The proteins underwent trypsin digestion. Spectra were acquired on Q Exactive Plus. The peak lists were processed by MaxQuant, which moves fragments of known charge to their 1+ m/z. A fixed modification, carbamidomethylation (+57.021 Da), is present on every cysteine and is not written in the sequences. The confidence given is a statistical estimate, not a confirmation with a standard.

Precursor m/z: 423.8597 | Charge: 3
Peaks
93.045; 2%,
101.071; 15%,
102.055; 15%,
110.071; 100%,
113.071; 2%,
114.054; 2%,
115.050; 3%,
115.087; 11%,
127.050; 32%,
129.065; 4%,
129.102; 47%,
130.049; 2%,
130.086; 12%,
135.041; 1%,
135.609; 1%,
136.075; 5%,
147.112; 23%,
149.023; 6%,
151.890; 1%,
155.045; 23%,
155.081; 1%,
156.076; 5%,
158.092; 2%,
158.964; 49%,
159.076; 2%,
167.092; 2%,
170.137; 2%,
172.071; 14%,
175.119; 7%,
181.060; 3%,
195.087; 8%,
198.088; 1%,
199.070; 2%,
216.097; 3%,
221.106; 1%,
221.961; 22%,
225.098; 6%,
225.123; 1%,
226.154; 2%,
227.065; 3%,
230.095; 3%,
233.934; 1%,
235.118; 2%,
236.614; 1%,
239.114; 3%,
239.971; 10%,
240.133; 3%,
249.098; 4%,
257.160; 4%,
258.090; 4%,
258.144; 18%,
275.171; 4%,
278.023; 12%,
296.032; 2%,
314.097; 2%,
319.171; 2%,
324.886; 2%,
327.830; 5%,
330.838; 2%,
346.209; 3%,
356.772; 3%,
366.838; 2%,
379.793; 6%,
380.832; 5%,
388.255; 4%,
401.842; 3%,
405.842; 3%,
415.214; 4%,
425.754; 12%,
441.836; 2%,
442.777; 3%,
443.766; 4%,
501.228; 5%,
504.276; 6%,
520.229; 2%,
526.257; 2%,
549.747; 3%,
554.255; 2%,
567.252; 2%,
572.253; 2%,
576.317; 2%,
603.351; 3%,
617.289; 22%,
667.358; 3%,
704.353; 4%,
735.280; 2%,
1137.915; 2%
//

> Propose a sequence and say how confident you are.
GNPCHEASAAQK (confident)

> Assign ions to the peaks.
- 101.071: Q immonium
- 102.055: E immonium
- 110.071: H immonium
- 129.102: y1-H2O
- 130.086: y1-NH3
- 147.112: y1
- 155.045: b2-NH3
- 172.071: b2
- 257.160: y2-H2O
- 258.144: y2-NH3
- 275.171: y2
- 346.209: y3
- 366.838: y10+++
- 501.228: y9++
- 504.276: y5
- 549.747: y10++
- 704.353: y7